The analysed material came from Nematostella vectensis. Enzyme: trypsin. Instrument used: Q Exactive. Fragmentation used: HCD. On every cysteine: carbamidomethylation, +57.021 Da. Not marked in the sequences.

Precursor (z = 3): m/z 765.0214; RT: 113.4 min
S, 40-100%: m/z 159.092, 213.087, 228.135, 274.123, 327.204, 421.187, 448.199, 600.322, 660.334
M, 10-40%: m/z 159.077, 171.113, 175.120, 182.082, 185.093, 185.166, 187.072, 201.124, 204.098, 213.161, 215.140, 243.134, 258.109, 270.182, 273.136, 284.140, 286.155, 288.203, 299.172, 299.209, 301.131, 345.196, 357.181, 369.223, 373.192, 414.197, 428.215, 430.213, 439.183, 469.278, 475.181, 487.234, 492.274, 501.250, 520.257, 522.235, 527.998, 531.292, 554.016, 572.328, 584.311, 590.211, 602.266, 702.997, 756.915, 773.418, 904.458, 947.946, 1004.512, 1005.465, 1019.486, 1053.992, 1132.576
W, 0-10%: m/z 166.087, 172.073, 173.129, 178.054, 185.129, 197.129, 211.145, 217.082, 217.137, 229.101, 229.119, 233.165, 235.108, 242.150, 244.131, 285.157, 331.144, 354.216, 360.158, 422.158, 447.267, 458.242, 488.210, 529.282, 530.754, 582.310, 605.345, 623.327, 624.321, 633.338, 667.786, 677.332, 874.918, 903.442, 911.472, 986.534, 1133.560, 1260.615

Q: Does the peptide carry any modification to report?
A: No modifications to list.

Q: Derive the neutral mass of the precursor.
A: In daltons, 2292.042, from (m/z − 1.00728) × 3.

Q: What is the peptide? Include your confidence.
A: GEPDFDDKEQLDMLENELR, 0.99

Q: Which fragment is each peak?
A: 159.077 (a2); 175.120 (y1); 187.072 (b2); 288.203 (y2); 531.292 (y4); 660.334 (y5); 702.997 (y17+++); 773.418 (y6); 904.458 (y7); 947.946 (y15++); 1005.465 (y16++); 1019.486 (y8); 1053.992 (y17++); 1132.576 (y9)